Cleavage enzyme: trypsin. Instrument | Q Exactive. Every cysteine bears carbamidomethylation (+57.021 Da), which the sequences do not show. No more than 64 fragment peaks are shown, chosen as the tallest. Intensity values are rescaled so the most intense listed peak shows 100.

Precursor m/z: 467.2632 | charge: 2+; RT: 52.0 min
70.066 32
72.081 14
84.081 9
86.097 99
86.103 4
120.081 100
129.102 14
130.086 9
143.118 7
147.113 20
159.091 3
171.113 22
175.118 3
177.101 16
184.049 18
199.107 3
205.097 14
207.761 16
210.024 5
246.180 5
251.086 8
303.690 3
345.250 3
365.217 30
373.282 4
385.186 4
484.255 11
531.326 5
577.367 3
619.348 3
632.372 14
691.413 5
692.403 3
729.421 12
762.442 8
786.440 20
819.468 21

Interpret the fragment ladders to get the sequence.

The precursor at m/z 467.2632, charge 2+, has a neutral mass of 932.512 Da.

Series: y; read from: C-terminus; start: water plus a proton (19.018):
y1 147.113: +128.095 = K
y2 246.180: +99.067 = V
y3 345.250: +99.070 = V
y4 531.326: +186.076 = W
y5 632.372: +101.046 = T
y6 729.421: +97.049 = P
y7 786.440: +57.019 = G
Gap from the last y ion to MH+: 147.08 = F

Spectrum assigned to FGPTWVVK (calc. 932.512 Da).

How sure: very strong, 99%
Fragment ions: imm(F) (120.081), imm(P) (70.066), y6++ (365.217), int PT-CO (171.113), y7 (786.440), y1 (147.113), a2 (177.101), y5 (632.372), y1-H2O (129.102), imm(V) (72.081), b2 (205.097), y6 (729.421), int PTWV (484.255), imm(K-NH3) (84.081), y1-NH3 (130.086), y4 (531.326), y2 (246.180), b4-H2O (385.186), int PT (199.107), y3 (345.250), imm(W) (159.091)